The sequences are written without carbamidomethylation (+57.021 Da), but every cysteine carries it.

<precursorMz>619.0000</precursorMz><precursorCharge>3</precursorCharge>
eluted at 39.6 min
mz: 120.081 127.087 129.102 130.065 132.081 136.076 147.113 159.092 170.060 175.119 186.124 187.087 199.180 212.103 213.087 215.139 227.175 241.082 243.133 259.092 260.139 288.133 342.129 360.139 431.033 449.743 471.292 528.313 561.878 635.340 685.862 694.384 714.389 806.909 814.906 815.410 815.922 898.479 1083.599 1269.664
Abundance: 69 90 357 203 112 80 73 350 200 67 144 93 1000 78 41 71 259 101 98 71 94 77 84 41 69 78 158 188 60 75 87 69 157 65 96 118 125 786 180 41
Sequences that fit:
- LLEETWGKPSWGPNIK [0.90]
Modifications: none
Formula: C87H131N21O24
Intensity explained: 78%
Bonds covered: 9 of 15
From protein: ERO1-like protein beta (ERO1B, Q86YB8)
Residues the ladder does not order: G7-K8, P9-S10, P13-I15
Fragment matches: 129.10 (y1-H2O), 147.11 (y1), 159.09 (imm W), 186.12 (GK internal), 199.18 (a2), 212.10 (PN internal), 215.14 (LE-CO internal), 227.18 (b2), 241.08 (EE-H2O internal), 243.13 (LE internal), 259.09 (EE internal), 260.14 (TW-CO internal), 288.13 (TW internal), 342.13 (EET-H2O internal), 360.14 (EET internal), 449.74 (y8++), 471.29 (y4), 528.31 (y5), 635.34 (y11++), 685.86 (y12++), 714.39 (y6), 814.91 (y14++), 815.41 (y14++ isotope), 898.48 (y8), 1083.60 (y10), 1269.66 (y11)

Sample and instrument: The sample material stems from Homo sapiens. MS/MS fragmentation: HCD.